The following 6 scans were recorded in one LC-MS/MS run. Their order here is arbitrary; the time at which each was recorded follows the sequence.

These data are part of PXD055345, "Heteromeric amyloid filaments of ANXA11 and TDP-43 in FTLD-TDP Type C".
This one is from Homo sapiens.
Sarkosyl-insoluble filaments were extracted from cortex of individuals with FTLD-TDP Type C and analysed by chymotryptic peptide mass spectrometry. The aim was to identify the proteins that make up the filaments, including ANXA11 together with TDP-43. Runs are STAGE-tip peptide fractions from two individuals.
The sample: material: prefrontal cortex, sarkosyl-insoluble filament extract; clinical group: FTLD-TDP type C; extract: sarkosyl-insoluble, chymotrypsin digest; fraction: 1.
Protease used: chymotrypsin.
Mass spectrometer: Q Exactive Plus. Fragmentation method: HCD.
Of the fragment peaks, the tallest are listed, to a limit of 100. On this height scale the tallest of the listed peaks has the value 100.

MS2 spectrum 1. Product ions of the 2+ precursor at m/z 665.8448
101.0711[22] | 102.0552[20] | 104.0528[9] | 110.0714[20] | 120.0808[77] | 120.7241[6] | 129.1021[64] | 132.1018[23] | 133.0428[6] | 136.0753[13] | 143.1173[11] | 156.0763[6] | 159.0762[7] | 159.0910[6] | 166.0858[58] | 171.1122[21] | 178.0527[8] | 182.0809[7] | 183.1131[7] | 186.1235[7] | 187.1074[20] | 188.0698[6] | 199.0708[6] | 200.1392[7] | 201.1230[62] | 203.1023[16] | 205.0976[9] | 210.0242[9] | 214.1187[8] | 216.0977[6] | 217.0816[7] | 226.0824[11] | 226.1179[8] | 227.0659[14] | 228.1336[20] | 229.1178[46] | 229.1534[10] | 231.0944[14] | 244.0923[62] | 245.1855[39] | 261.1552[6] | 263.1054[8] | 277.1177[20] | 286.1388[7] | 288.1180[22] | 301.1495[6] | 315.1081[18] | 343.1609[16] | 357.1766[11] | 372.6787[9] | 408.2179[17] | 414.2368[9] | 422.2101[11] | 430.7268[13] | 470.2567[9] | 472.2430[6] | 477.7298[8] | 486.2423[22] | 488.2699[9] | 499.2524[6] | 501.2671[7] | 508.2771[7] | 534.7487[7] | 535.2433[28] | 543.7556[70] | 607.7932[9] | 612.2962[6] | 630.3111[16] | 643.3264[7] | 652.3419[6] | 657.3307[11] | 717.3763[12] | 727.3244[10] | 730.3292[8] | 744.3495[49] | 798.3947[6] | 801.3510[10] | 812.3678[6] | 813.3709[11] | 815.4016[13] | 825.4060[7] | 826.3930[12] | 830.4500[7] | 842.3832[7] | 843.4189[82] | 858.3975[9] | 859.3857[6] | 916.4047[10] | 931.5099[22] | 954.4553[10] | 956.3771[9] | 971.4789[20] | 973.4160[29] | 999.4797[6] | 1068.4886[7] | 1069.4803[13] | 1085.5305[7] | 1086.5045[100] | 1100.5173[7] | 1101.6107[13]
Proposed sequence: IGDKSENVQDLL
Confidence: near certain
Could also be: -
What each peak is: y1 132.1018 | y2 245.1855 | y4 488.2699 | b2 171.1122 | b3 286.1388 | b4 414.2368 | b5 501.2671 | b6 630.3111 | b7 744.3495 | b7++ 372.6787 | b8 843.4189 | b8++ 422.2101 | b9 971.4789 | b9++ 486.2423 | b10 1086.5045 | b10++ 543.7556 | y4-H2O 470.2567 | b6-H2O 612.2962 | b7-NH3 727.3244 | b8-H2O 825.4060 | b8-NH3 826.3930 | b9-NH3 954.4553 | b9-NH3++ 477.7298 | b10-H2O 1068.4886 | b10-NH3 1069.4803 | b10-H2O++ 534.7487 | b10-NH3++ 535.2433 | a2 143.1173 | parent-NH3++ 657.3307 | int(GDK) 301.1495 | int(ENV) 343.1609 | int(QDL) 357.1766 | Q immonium 101.0711 | E immonium 102.0552
Elution time: 74.4 minutes

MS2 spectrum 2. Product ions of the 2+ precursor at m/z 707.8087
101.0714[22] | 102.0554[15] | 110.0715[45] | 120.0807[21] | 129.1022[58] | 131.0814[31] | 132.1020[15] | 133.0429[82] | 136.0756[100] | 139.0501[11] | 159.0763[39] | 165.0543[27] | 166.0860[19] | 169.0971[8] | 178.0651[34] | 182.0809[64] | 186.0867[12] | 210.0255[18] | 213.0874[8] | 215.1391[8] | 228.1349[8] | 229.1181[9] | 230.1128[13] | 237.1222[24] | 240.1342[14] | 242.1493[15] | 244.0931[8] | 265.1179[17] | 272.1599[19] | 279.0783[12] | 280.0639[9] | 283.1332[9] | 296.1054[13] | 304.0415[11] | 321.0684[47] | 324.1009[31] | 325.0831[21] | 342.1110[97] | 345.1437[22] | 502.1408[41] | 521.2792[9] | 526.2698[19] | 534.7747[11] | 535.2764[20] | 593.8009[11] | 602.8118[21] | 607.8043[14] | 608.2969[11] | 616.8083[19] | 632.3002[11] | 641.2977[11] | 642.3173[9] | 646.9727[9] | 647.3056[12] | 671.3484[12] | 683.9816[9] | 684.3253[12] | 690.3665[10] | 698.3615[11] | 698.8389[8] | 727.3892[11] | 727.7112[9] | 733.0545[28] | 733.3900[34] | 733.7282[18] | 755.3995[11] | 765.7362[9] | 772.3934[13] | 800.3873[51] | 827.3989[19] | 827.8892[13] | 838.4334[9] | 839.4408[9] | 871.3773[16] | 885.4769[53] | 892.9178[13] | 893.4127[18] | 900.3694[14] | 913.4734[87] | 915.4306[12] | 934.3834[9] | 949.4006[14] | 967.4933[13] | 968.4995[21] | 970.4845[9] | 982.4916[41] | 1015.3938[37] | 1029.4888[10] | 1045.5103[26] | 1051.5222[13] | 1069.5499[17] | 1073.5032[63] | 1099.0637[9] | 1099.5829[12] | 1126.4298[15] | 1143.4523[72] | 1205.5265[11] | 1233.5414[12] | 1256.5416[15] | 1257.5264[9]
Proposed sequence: SAIQDREIC[Carbamidomethyl]C[Carbamidomethyl]Y
Confidence: near certain
Could also be: -
What each peak is: y1 182.0809 | y2 342.1110 | y3 502.1408 | y6 900.3694 | y7 1015.3938 | y8 1143.4523 | y9 1256.5416 | b2 159.0763 | b3 272.1599 | b6 671.3484 | b7 800.3873 | b8 913.4734 | b9 1073.5032 | b10 1233.5414 | y2-H2O 324.1009 | y8-NH3 1126.4298 | a2 131.0814 | a7 772.3934 | a8 885.4769 | a9 1045.5103 | Q immonium 101.0714 | E immonium 102.0554 | C(cam) immonium 133.0429 | Y immonium 136.0756
Elution time: 47.8 minutes

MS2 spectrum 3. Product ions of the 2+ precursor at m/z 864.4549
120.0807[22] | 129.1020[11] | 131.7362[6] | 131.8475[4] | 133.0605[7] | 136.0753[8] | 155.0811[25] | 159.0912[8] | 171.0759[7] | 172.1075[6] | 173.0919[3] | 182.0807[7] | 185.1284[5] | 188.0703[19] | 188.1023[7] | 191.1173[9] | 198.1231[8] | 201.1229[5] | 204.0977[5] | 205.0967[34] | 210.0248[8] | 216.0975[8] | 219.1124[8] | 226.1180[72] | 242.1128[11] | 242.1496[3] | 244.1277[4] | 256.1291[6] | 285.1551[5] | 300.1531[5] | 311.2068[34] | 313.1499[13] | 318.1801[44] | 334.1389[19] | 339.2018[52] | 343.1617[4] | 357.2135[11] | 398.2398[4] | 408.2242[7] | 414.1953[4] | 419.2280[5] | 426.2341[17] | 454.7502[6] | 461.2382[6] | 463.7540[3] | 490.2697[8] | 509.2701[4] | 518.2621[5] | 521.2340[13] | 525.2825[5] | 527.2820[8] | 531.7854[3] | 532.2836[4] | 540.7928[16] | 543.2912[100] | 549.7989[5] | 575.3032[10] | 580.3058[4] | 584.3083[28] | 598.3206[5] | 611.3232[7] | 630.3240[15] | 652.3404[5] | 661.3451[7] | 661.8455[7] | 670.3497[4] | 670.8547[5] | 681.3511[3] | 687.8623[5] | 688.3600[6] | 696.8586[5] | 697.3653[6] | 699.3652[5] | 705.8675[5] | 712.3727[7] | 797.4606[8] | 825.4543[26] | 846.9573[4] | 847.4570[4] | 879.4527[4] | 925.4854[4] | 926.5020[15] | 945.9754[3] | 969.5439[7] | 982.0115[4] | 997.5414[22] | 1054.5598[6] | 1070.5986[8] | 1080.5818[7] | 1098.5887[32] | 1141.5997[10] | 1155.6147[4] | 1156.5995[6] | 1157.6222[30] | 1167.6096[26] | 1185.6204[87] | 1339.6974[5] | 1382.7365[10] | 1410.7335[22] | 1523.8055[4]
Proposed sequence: NTPRAATITATSPGALW
Confidence: near certain
Could also be: -
What each peak is: y1 205.0967 | y2 318.1801 | y5 543.2912 | y6 630.3240 | b2 216.0975 | b3 313.1499 | b6 611.3232 | b7 712.3727 | b8 825.4543 | b9 926.5020 | b9++ 463.7540 | b10 997.5414 | b11 1098.5887 | b11++ 549.7989 | b12 1185.6204 | b14 1339.6974 | b14++ 670.3497 | b15 1410.7335 | b15++ 705.8675 | b16 1523.8055 | b9-H2O++ 454.7502 | b10-H2O++ 490.2697 | b11-H2O 1080.5818 | b11-H2O++ 540.7928 | b12-H2O 1167.6096 | b12-H2O++ 584.3083 | b14-H2O++ 661.3451 | b15-H2O++ 696.8586 | a2 188.1023 | a3 285.1551 | a8 797.4606 | a10 969.5439 | a11 1070.5986 | a12 1157.6222 | a15 1382.7365 | int(PG) 155.0811 | int(AT) 173.0919 | int(AL) 185.1284 | int(PGA) 226.1180 | int(SPG) 242.1128 | int(GAL) 242.1496 | int(AAT) 244.1277 | int(PGAL) 339.2018 | int(TSPG) 343.1617 | int(AATI) 357.2135 | W immonium 159.0912 | b14-H2O++ M+1 661.8455 | b14++ M+1 670.8547 | b15-H2O++ M+1 697.3653
Elution time: 88.0 minutes

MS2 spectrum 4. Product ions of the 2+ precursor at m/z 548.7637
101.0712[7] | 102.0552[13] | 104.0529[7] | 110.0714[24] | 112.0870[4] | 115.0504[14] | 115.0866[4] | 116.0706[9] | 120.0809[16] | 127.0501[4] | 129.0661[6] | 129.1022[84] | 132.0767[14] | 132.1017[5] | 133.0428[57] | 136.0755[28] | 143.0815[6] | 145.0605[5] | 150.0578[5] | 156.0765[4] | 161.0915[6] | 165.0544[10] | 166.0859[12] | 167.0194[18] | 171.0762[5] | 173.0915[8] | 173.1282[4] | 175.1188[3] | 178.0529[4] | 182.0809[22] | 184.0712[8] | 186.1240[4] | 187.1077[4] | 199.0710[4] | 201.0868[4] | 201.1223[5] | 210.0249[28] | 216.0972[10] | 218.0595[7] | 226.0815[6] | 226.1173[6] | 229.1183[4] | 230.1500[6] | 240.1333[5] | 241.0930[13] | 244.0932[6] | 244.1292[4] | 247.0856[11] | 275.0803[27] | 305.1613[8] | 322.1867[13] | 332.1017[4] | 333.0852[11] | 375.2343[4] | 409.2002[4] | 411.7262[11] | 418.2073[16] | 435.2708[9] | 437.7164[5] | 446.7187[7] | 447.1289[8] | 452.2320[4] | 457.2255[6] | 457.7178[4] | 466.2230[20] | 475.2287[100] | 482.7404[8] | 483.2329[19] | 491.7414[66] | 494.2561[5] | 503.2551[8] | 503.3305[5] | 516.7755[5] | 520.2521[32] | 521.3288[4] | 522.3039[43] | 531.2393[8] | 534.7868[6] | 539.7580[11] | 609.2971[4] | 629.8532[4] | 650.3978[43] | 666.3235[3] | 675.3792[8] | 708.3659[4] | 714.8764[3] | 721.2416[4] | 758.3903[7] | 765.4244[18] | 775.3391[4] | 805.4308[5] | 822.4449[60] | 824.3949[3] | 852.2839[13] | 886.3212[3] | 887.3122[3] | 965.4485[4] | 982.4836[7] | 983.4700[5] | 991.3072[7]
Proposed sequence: GGC[Carbamidomethyl]GDKSIRF
Confidence: near certain
Could also be: -
What each peak is: y1 166.0859 | y2 322.1867 | y3 435.2708 | y4 522.3039 | y5 650.3978 | y6 765.4244 | y7 822.4449 | y7++ 411.7262 | y8 982.4836 | y8++ 491.7414 | y9++ 520.2521 | b2 115.0504 | b3 275.0803 | b4 332.1017 | b5 447.1289 | b8 775.3391 | b9++ 466.2230 | y2-NH3 305.1613 | y8-NH3 965.4485 | y8-H2O++ 482.7404 | y8-NH3++ 483.2329 | a3 247.0856 | parent-H2O++ 539.7580 | int(C[Carbamidomethyl]GD) 333.0852 | R-NH3 immonium 112.0870 | F immonium 120.0809 | C(cam) immonium 133.0428
Elution time: 30.5 minutes

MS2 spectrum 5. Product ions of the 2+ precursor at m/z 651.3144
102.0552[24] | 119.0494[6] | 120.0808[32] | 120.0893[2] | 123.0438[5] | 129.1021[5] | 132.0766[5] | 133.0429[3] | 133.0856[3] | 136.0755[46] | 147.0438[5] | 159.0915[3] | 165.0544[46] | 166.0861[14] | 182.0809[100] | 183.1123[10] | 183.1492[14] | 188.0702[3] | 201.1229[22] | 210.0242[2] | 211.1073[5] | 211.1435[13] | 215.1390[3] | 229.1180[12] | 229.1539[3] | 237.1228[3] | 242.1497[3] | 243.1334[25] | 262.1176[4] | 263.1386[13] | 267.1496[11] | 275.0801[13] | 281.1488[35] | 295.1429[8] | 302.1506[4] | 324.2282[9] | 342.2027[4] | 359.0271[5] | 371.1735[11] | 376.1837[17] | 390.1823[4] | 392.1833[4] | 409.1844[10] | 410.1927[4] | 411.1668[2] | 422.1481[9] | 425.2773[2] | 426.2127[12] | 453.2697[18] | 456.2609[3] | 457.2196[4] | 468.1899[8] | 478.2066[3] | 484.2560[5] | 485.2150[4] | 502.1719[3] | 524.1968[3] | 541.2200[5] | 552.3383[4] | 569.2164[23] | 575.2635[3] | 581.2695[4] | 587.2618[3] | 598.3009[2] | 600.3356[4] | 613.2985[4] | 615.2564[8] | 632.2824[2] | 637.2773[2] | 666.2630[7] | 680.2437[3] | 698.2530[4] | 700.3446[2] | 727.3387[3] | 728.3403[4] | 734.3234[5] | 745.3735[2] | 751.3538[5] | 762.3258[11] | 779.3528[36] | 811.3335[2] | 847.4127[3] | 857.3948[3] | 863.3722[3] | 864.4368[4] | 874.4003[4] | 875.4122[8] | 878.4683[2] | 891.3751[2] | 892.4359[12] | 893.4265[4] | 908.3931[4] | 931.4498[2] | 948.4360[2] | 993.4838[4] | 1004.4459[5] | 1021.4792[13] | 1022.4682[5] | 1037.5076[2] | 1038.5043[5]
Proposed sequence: FFNC[Carbamidomethyl]PIIEVY
Confidence: near certain
Could also be: -
What each peak is: y1 182.0809 | y2 281.1488 | y3 410.1927 | b2 295.1429 | b3 409.1844 | b4 569.2164 | b5 666.2630 | b6 779.3528 | b7 892.4359 | b8 1021.4792 | y2-H2O 263.1386 | y3-H2O 392.1833 | b6-NH3 762.3258 | b7-NH3 875.4122 | b8-NH3 1004.4459 | a2 267.1496 | a4 541.2200 | a6 751.3538 | a7 864.4368 | a8 993.4838 | int(PI-CO) 183.1492 | int(EV-CO) 201.1229 | int(EV-H2O) 211.1073 | int(PI) 211.1435 | int(IE-CO) 215.1390 | int(EV) 229.1180 | int(IE) 243.1334 | int(FN) 262.1176 | int(NC[Carbamidomethyl]) 275.0801 | int(PII) 324.2282 | int(IEV) 342.2027 | int(C[Carbamidomethyl]PI) 371.1735 | int(FNC[Carbamidomethyl]) 422.1481 | int(PIIE) 453.2697 | int(C[Carbamidomethyl]PII) 484.2560 | int(NC[Carbamidomethyl]PI) 485.2150 | int(PIIEV) 552.3383 | E immonium 102.0552 | F immonium 120.0808 | C(cam) immonium 133.0429 | Y immonium 136.0755
Elution time: 97.7 minutes

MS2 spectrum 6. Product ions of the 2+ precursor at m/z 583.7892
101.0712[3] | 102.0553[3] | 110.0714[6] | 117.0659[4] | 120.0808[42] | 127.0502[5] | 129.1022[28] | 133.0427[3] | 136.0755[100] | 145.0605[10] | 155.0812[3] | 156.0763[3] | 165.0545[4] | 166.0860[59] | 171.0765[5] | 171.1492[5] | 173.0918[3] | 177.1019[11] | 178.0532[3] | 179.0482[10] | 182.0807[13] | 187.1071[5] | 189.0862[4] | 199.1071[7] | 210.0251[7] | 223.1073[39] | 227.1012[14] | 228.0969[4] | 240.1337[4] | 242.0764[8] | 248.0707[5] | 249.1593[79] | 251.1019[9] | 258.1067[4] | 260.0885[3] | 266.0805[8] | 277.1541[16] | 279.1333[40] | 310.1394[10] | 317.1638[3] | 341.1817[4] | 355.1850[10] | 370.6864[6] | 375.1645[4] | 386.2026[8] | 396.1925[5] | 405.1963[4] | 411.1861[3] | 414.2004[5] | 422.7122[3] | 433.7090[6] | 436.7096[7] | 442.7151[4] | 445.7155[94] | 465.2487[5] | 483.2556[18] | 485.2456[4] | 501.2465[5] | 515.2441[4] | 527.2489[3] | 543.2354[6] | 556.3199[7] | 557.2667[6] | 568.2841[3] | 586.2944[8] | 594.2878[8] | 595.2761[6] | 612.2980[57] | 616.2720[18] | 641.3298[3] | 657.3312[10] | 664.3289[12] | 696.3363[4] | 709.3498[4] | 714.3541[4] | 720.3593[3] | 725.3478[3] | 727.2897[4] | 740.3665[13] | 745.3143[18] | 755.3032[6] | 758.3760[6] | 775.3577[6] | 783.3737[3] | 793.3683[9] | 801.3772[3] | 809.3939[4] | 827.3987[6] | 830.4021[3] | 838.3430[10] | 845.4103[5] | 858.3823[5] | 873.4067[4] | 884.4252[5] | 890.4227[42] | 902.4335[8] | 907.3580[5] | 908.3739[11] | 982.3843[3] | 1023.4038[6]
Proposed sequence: IYPEKQEPY
Confidence: near certain
Could also be: -
What each peak is: y1 182.0807 | y2 279.1333 | y5 664.3289 | y6 793.3683 | y7 890.4227 | y7++ 445.7155 | y8++ 527.2489 | b2 277.1541 | y6-H2O 775.3577 | y7-H2O++ 436.7096 | a2 249.1593 | int(EKQ) 386.2026 | int(PEKQ) 483.2556 | int(EKQE) 515.2441 | int(PEKQE) 612.2980 | int(PEKQEP) 709.3498 | Q immonium 101.0712 | E immonium 102.0553 | Y immonium 136.0755
Elution time: 33.9 minutes